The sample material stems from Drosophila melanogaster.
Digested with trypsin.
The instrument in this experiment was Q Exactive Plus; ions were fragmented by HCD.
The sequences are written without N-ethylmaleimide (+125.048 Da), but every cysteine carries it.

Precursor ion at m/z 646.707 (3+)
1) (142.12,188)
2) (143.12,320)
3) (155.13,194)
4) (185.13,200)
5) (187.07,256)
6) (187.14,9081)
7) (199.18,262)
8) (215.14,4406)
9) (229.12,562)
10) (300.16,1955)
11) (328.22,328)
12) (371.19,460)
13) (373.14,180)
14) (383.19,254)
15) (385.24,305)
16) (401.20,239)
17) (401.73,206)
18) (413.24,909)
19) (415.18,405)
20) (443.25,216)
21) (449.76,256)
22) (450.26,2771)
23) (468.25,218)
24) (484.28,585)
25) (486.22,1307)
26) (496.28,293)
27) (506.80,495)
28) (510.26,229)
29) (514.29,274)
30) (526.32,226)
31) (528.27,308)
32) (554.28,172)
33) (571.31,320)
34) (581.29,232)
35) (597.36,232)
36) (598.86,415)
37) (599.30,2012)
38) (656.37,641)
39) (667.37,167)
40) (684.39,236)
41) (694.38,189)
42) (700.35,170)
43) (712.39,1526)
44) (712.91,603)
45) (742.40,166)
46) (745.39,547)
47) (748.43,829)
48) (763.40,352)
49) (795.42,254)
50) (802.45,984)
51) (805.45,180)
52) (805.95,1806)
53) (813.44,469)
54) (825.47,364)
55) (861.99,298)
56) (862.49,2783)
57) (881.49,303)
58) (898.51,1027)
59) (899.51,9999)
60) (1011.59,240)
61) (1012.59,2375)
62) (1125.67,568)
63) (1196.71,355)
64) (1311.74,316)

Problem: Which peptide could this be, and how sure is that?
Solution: TLIDALDAILPPAR[Label:13C(6)15N(4)]PTDK[Label:13C(6)15N(2)]
Match probability: 99%
Other contenders: none found

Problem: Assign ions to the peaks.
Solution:
y1: 155.13
internal AL: 185.13
internal DA: 187.07
a2: 187.14
b2: 215.14
internal ID: 229.12
internal IDA: 300.16
b3: 328.22
internal ALDA: 371.19
y7(2+): 401.73
internal LIDA: 413.24
internal DALD: 415.18
b4: 443.25
y8(2+): 450.26
y4: 468.25
b5-18: 496.28
y9(2+): 506.80
b5: 514.29
y11(2+): 598.86
y12(2+): 656.37
y13(2+): 712.91
b7: 742.40
y14(2+): 748.43
b8-18: 795.42
y7: 802.45
y15(2+): 805.95
b8: 813.44
y16(2+): 862.49
y8-18: 881.49
y8: 899.51
y9: 1012.59
y10: 1125.67
y11: 1196.71
y12: 1311.74

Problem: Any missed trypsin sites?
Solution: The peptide contains none.

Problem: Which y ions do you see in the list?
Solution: y1, y4, y7, y8, y9, y10, y11, y12, y13, y14, y15 and y16.